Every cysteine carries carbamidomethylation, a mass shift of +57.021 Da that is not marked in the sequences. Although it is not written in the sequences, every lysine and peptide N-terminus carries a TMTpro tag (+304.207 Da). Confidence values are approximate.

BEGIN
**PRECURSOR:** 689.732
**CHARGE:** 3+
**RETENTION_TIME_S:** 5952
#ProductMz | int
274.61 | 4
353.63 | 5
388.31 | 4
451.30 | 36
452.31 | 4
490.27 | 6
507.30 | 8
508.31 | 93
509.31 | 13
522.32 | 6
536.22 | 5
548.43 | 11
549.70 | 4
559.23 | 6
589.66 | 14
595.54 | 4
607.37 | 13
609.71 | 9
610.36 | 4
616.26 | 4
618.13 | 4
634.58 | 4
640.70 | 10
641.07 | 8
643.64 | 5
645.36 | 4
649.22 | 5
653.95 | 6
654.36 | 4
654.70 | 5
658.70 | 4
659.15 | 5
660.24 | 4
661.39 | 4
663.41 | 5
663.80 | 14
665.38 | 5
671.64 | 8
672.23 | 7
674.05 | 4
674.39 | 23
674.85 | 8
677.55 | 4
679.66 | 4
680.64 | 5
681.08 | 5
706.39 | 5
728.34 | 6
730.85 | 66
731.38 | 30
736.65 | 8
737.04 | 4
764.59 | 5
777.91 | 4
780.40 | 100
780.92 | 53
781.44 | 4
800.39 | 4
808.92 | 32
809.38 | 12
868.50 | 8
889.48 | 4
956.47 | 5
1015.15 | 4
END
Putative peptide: DLADVASLEELVGK
Confidence: 90%
Runners-up: none close
Modifications: only the fixed ones; Intensity explained: 53%; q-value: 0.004; Measured neutral mass: 2066.174 Da; Cleavage: one end was not made by the enzyme
Annotation:
ion	m/z
y1	451.30
y2	508.31
y3	607.37
y8++	589.66
b6	889.48
b9++	609.71
b10++	674.39
b11++	730.85
b12++	780.40
b13++	808.92
y1 iso1	452.31
y2 iso1	509.31

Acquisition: In terms of species, the sample is from Streptomyces formicae. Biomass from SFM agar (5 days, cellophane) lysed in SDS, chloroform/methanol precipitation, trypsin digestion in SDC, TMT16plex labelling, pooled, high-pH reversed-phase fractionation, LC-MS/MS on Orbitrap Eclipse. Conditions of this sample: material: whole-cell biomass; medium: SFM agar; time: 5 days growth. Enzymatic digestion was performed using trypsin. Fragmentation by CID; spectra measured on Orbitrap Eclipse. Fragment tolerance: 0.5 m/z.